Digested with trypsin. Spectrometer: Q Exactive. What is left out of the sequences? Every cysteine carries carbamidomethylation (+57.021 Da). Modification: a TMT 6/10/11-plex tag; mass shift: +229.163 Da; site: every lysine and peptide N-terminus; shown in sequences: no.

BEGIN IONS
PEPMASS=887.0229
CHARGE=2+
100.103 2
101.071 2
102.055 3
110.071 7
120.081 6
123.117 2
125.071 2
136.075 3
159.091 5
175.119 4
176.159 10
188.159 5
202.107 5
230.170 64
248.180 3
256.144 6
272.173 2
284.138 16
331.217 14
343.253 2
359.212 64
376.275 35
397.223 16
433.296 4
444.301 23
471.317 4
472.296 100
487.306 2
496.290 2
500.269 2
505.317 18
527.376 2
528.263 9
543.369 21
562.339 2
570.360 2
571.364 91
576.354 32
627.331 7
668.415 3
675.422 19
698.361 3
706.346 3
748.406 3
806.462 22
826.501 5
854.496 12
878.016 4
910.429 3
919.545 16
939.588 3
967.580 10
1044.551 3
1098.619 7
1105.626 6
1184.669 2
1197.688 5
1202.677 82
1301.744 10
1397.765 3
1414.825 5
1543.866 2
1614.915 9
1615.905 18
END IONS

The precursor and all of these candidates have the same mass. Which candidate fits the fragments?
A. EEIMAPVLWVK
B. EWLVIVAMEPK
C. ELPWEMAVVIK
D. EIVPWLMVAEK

Answer: D (EIVPWLMVAEK).

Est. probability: 99%
Peak labels:
* 102.055 = Imm-E
* 159.091 = Imm-W
* 230.170 = intact tag
* 256.144 = internal PW-CO
* 284.138 = internal PW
* 331.217 = a1
* 359.212 = b1
* 376.275 = y1
* 397.223 = internal PWL
* 444.301 = a2
* 472.296 = b2
* 487.306 = y2-H2O
* 496.290 = internal IVPW
* 505.317 = y2
* 528.263 = internal PWLM
* 543.369 = a3
* 571.364 = b3
* 576.354 = y3
* 627.331 = internal PWLMV
* 668.415 = b4
* 675.422 = y4
* 806.462 = y5
* 826.501 = a5
* 854.496 = b5
* 878.016 = p-H2O(2+)
* 919.545 = y6
* 939.588 = a6
* 967.580 = b6
* 1098.619 = b7
* 1105.626 = y7
* 1184.669 = y8-H2O
* 1197.688 = b8
* 1202.677 = y8
* 1301.744 = y9
* 1397.765 = b10
* 1414.825 = y10